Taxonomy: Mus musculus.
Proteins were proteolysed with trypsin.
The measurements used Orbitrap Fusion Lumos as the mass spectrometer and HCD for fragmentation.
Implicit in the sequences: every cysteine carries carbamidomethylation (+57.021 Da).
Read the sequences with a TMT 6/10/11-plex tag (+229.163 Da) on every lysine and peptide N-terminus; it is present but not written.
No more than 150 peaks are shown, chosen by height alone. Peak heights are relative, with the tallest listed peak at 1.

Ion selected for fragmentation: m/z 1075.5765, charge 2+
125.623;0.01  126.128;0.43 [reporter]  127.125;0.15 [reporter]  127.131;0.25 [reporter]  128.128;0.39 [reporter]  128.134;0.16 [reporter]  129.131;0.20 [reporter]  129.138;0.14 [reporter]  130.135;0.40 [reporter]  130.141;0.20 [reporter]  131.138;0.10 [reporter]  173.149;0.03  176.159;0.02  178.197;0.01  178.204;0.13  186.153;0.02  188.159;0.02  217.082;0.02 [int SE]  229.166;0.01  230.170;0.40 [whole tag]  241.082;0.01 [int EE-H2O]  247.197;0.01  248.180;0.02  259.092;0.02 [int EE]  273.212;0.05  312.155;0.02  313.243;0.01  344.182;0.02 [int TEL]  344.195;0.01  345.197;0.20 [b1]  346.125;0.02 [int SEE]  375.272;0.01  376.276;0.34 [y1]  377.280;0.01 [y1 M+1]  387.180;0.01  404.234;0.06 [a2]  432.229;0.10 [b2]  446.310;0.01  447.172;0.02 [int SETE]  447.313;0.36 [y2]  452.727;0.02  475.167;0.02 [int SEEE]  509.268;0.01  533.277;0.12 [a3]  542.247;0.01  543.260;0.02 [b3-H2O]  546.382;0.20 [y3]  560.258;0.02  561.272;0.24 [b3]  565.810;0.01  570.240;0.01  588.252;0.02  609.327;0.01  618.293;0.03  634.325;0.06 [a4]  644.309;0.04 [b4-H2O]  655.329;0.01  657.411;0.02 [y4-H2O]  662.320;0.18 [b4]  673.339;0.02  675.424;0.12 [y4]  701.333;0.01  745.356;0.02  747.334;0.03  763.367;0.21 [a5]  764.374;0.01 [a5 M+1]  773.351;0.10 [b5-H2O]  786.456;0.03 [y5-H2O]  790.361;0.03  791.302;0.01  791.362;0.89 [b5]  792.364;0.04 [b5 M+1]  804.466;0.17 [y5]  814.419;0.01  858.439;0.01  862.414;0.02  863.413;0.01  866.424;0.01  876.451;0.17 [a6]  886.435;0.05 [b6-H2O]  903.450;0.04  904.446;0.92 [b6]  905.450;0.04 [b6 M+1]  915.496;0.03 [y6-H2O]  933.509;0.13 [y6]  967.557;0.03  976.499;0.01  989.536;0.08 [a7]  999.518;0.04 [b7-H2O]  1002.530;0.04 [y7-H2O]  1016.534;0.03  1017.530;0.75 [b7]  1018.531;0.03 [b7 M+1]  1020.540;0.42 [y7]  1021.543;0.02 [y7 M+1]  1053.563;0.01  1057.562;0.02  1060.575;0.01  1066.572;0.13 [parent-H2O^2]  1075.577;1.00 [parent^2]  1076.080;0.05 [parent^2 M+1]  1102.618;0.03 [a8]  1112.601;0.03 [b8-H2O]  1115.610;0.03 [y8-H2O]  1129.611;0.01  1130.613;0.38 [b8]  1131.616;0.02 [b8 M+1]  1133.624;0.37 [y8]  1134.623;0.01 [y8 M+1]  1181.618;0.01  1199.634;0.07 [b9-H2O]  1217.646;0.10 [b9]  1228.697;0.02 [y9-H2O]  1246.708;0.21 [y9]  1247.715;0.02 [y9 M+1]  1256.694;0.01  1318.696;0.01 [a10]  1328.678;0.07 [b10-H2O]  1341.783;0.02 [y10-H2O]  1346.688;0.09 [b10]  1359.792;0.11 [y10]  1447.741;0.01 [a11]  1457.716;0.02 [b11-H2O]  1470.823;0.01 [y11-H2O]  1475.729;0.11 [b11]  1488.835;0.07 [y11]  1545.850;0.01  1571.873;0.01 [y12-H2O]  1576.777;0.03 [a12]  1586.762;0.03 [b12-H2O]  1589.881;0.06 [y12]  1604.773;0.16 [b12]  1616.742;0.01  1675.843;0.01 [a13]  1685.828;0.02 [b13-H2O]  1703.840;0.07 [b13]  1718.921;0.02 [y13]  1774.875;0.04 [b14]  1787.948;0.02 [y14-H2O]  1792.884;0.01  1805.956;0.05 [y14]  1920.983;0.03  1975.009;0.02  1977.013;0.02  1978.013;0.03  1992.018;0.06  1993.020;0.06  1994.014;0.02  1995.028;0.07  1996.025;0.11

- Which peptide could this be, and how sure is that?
  DSETELLLSEEEVAK
P(correct): 0.99